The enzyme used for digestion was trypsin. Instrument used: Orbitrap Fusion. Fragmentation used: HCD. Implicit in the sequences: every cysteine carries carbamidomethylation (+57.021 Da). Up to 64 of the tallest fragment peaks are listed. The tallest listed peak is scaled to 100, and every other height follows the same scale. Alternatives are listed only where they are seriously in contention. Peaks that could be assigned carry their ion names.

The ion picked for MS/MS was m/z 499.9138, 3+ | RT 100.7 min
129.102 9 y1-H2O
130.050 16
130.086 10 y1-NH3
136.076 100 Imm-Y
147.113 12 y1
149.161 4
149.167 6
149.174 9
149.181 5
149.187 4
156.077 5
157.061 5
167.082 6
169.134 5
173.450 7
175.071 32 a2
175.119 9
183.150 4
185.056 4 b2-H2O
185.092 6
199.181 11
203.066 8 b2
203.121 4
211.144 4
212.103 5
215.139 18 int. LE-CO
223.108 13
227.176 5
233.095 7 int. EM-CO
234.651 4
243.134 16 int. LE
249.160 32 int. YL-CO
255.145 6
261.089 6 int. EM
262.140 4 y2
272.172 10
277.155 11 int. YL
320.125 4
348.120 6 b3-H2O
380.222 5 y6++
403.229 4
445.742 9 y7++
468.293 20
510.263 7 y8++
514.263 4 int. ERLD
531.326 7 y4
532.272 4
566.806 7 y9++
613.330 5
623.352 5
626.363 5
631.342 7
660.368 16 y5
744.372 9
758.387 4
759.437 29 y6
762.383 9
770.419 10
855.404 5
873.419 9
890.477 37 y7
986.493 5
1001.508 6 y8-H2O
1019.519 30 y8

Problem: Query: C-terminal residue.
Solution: That is lysine (K).

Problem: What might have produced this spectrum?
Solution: DSYLEMVERLDK
Conf.: near certain, 99%

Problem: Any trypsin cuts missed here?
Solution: The sequence shows 1: after R9.

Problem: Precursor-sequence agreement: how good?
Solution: theoretical_mz=499.9133; error=+1.0 ppm.

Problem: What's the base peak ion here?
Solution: The annotation at m/z 136.076 is Imm-Y, which stands for the immonium ion of tyrosine.

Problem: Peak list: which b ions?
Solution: b2.